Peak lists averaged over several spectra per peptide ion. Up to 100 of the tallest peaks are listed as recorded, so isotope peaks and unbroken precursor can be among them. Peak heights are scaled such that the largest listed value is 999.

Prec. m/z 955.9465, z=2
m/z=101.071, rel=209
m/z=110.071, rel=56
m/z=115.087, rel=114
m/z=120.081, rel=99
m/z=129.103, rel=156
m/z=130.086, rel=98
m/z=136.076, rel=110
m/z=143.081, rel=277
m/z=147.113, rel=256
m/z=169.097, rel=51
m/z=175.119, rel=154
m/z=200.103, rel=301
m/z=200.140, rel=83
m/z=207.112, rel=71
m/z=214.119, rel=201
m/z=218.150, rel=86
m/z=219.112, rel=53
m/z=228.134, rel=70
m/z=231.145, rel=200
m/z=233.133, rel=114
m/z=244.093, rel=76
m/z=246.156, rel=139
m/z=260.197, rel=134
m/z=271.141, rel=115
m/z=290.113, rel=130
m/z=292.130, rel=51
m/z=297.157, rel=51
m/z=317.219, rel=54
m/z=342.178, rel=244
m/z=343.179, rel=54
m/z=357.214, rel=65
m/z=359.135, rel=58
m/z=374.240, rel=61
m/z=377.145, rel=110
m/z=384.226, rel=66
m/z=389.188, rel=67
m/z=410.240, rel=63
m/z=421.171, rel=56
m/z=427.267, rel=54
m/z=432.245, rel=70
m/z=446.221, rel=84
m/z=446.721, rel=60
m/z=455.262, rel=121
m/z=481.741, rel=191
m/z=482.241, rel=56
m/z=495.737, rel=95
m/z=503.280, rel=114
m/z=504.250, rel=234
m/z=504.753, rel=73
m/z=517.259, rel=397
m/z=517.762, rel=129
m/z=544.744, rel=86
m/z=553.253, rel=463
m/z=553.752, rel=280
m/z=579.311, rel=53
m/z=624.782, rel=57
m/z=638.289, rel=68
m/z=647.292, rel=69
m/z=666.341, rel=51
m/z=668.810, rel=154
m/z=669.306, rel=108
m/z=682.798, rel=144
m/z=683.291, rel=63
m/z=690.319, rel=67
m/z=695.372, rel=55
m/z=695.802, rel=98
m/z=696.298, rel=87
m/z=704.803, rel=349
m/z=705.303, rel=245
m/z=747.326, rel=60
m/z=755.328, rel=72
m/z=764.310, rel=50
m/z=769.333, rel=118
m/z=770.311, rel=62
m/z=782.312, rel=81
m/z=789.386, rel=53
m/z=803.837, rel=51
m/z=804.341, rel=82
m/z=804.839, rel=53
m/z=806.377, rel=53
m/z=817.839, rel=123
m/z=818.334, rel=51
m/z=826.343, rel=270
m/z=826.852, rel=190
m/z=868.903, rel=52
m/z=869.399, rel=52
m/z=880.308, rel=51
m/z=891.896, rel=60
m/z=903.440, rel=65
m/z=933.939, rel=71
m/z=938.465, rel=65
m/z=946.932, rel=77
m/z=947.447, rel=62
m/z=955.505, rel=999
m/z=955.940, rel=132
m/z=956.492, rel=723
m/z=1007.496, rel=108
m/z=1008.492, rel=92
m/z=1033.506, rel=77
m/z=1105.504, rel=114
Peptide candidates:
1) AAAQLQQGLADTSDENLK with a potassium ion in place of a proton (+37.956 Da) (unlocalised) (very strong, 99%)
Peak identities: 101.071 Imm-Q; 115.087 a2+; 129.103 y1-H2O+; 130.086 y1-NH3+; 143.081 b2+; 147.113 y1+; 214.119 b3+; 260.197 y2+; 271.141 internal-AAQ; 342.178 b4+; 343.179 b4+ 13C; 357.214 y3-NH3+; 374.240 y3+; 384.226 internal-AAQL; 427.267 a5+; 455.262 b5+; 503.280 y4+; 946.932 precursor-H2O++; 947.447 precursor-H2O++ 13C; 955.940 precursor++; 1105.504 b11+

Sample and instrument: The analysed material came from Escherichia coli. Fragmentation method: HCD.